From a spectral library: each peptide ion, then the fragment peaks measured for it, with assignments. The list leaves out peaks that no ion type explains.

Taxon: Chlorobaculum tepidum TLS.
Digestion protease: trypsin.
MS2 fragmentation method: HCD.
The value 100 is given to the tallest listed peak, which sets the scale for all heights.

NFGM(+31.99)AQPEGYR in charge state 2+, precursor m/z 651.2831
- 221.059,12 <GM(+31.99) internal>
- 234.124,55 <a2>
- 245.092,5 <b2-17>
- 262.119,16 <b2>
- 319.142,5 <b3>
- 338.183,10 <y2>
- 395.205,15 <y3>
- 465.144,7 <b4-17>
- 482.173,7 <b4>
- 621.299,76 <y5>
- 732.328,6 <y6-17>
- 749.359,11 <y6>
- 820.396,27 <y7>
- 983.427,9 <y8>
- 1040.447,100 <y9>
Reliability: 90%